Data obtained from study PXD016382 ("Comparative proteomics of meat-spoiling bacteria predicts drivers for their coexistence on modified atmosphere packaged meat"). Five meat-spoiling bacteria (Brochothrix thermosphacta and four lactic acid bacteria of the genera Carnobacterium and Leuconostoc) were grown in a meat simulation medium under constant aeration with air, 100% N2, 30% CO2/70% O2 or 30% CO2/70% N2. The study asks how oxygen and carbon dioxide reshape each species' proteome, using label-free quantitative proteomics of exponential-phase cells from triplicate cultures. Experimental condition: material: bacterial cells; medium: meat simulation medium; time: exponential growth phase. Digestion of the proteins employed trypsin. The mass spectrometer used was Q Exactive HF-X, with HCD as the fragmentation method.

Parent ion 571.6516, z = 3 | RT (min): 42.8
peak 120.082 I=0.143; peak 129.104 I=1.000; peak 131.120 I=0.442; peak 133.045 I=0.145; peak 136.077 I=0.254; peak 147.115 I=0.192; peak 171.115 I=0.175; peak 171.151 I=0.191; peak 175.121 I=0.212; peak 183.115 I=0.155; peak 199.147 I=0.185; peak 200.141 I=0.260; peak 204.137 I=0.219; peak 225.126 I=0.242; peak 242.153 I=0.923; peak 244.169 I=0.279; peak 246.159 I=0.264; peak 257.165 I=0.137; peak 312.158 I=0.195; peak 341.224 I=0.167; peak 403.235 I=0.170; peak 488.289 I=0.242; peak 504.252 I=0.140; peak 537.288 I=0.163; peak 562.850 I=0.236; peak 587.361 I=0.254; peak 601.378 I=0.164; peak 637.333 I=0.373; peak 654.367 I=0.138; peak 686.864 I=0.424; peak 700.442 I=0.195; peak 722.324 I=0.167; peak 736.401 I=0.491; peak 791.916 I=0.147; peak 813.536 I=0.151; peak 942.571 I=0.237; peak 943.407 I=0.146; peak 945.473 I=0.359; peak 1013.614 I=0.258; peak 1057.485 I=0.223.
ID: LQVVAEKNDDILEAR
Confidence: confident
PTMs: none
Formula: C73H125N21O26
Calculated monoisotopic mass: 1711.9105 Da
Cleavages seen: 9 of 14
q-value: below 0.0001
Taxon: Leuconostoc gelidum
Precursor neutral mass: 1711.933 Da
What each peak is:
| m/z | ion |
|---|---|
| 175.121 | y1 |
| 225.126 | b2-NH3 |
| 242.153 | b2 |
| 246.159 | y2 |
| 341.224 | b3 |
| 488.289 | y4 |
| 537.288 | y9^2 |
| 601.378 | y5 |
| 637.333 | y11^2 |
| 686.864 | y12^2 |
| 736.401 | y13^2 |
| 791.916 | y14-NH3^2 |
| 945.473 | y8 |
Probably co-isolated: KAELLALAQGK (2+), giving y1 147.115, b2 200.141, y2 204.137, y4 403.235, y6 587.361, y7 700.442, y9 942.571, y10 1013.614